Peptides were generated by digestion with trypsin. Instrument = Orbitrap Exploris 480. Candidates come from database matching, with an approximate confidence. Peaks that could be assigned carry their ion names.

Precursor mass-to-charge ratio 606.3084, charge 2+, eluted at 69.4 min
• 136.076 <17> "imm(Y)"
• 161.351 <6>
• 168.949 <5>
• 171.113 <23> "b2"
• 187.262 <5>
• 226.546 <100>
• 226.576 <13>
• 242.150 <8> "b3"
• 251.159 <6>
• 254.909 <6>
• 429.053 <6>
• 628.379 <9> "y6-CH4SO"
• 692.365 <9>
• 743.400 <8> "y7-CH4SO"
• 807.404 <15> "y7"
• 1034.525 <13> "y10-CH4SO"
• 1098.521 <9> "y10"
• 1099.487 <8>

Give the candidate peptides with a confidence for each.
#1 IGAYDGIM(+15.99)SLR | 99%

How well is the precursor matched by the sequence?
Error in ppm: +0.5 (calculated m/z 606.3081).

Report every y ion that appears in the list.
y7 and y10.